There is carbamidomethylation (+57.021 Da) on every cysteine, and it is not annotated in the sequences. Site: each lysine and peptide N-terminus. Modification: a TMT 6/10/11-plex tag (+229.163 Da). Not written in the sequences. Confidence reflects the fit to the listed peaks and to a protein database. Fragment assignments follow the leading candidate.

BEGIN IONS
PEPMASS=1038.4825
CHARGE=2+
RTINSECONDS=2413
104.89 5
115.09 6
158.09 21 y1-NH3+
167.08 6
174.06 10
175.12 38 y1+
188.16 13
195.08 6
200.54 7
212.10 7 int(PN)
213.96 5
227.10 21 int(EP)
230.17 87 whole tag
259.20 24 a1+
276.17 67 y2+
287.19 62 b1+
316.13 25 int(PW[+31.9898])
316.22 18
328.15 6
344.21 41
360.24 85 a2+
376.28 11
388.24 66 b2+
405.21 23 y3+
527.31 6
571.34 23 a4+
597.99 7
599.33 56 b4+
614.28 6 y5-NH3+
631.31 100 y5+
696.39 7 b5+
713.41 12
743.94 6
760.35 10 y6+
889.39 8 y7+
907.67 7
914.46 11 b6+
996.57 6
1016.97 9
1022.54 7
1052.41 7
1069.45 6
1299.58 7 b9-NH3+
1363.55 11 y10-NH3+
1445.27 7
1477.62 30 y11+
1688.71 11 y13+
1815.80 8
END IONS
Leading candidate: GTPNPW[+31.9898]LCEEPEETR
Confidence in the match: very likely, 90%
Mods: dioxidation on W6; Chemical formula: C85[13C]4H135N22[15N]O32S; Monoisotopic mass: 2074.9469 Da; Mass error: +1.7 ppm; Bond coverage: 11 of 14; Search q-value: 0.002; Protein match: Syntaxin-8 (Stx8, O88983); Position in protein: 119-133

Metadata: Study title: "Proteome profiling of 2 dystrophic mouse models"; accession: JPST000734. Species sampled: Mus musculus. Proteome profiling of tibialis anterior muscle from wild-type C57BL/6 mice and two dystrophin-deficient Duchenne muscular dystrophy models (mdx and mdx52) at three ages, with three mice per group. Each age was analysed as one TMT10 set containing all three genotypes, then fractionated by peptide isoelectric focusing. Conditions of this sample: strain: C57BL/6 background; material: tibialis anterior muscle; health: mixed: healthy and Duchenne muscular dystrophy models; time: 16 weeks of age; multiplexed genotypes: wild type, mdx, mdx52 (3 mice each); fraction: IEF fraction 28. Peptides were produced with trypsin as the protease. MS instrument: Q Exactive | fragmentation: HCD.